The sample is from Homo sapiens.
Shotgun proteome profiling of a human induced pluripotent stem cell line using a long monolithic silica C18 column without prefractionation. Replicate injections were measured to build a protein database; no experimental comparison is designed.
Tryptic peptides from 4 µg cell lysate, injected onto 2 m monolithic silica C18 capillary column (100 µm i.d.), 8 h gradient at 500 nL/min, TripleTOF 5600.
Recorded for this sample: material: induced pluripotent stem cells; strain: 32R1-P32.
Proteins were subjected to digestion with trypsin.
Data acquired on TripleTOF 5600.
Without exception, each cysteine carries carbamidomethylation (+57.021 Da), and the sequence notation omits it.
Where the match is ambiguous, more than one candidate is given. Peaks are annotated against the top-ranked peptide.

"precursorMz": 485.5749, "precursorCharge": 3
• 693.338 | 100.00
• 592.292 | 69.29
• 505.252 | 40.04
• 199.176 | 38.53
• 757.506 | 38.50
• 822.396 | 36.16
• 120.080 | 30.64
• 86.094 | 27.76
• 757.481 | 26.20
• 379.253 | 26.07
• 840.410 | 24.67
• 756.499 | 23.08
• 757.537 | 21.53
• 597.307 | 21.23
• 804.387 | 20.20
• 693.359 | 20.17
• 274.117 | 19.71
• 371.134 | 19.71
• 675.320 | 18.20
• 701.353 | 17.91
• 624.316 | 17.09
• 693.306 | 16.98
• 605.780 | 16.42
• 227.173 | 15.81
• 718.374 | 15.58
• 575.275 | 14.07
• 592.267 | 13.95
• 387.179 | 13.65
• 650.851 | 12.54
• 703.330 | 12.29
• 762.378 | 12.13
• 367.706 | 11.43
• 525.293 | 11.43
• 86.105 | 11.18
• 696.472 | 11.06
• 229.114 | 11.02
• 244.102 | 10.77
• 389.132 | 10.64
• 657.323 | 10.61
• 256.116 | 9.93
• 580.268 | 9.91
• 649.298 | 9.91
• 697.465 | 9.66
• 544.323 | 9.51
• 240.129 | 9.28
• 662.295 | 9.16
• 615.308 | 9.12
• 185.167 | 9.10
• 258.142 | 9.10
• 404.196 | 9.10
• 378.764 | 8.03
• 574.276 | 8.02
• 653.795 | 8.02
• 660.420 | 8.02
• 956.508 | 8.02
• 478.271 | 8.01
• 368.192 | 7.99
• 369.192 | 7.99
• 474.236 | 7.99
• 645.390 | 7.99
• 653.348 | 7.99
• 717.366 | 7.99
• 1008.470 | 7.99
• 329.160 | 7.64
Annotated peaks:
| m/z | ion |
|---|---|
| 86.094 | immonium L/I |
| 120.080 | immonium F |
| 199.176 | a2 |
| 227.173 | b2 |
| 258.142 | y2-18 |
| 274.117 | internal SW |
| 387.179 | y3-17 |
| 505.252 | y4 |
| 574.276 | y5-18 |
| 575.275 | y5-17 |
| 592.292 | y5 |
| 597.307 | b5-18 |
| 605.780 | y10-18^2+ |
| 615.308 | b5 |
| 675.320 | y6-18 |
| 693.338 | y6 |
| 762.378 | b6 |
| 822.396 | y7-18 |
| 840.410 | y7 |
| 1008.470 | y8-18 |
Candidate: LLDSWFTSTQEK (fairly high, 90%)
Mods: none | Calculated mass: 1453.7089 Da | Source protein: Protein jagunal homolog 1 (JAGN1, Q8N5M9) | Location: 169-180 | Organism: Homo sapiens | Neutral mass: 1453.703 Da